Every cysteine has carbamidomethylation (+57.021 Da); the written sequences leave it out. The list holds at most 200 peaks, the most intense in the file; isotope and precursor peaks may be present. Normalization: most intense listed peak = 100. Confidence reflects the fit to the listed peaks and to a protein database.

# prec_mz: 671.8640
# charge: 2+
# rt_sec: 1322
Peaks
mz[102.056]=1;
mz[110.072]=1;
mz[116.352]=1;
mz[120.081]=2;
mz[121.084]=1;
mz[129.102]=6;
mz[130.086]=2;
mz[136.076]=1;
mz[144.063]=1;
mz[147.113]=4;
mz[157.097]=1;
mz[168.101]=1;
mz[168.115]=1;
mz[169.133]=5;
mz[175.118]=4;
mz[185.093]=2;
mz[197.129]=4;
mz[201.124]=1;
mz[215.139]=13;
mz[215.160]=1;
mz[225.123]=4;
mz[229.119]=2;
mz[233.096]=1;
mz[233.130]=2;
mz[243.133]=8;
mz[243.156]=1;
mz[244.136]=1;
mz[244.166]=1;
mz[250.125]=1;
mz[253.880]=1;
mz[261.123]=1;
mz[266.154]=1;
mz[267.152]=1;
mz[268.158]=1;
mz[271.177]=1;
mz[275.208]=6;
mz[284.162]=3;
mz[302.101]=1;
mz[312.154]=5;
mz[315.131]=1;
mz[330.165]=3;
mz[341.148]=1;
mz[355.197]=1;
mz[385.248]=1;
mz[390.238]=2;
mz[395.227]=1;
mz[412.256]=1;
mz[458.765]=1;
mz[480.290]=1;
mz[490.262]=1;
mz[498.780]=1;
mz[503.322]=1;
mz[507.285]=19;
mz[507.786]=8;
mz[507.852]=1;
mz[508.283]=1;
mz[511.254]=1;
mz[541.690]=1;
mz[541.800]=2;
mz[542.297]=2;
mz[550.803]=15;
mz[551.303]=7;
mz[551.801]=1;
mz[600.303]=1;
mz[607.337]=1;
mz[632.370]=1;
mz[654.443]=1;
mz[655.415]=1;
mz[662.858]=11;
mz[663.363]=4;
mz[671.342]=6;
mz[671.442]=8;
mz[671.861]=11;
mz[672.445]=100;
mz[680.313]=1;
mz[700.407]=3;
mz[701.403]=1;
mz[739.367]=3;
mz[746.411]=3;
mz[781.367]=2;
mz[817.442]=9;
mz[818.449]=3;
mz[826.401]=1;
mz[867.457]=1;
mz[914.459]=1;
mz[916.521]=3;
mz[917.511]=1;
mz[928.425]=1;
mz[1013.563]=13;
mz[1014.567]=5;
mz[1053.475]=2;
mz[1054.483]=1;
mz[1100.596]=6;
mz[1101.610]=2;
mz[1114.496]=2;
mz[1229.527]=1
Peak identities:
a1 102.056
y1-H2O 129.102
y1-NH3 130.086
y1 147.113
internal-SP-CO 157.097
internal-PV-CO 169.133
internal-SP 185.093
internal-PV 197.129
internal-LS 201.124
a2 215.139
b2-H2O 225.123
internal-ID 229.119
b2 243.133
b2 iso1 244.136
y2 275.208
internal-SPV 284.162
b3-H2O 312.154
internal-ANE 315.131
b3 330.165
internal-SPVA 355.197
y3 390.238
y8++ 458.765
y9-NH3++ 498.780
y4 503.322
y9++ 507.285
y9++ iso1 507.786
internal-PVANE 511.254
y10-H2O++ 541.800
y10-H2O++ iso1 542.297
y10++ 550.803
y10++ iso1 551.303
y10++ iso2 551.801
y11++ 607.337
y5 632.370
p-H2O++ 662.858
p-H2O++ iso1 663.363
p++ 671.861
y6 746.411
y7 817.442
y7 iso1 818.449
y8 916.521
y9 1013.563
y9 iso1 1014.567
y10 1100.596
Interpretation: ELSPVANEIDKK
Estimated confidence: 0.99
Competing matches: -
PTMs: none | Molecular formula: C58H99N15O21 | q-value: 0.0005 | Taxon: Psylliodes chrysocephalus | Residues whose order the peaks leave open: none

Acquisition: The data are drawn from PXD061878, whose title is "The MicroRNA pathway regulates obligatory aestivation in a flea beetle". Sampled organism(s): Psylliodes chrysocephalus. Sample details: material: whole body, adult females (pool of 4). The peptides result from digestion with trypsin. The peptide ions were fragmented by HCD; the mass spectrometer was Q Exactive.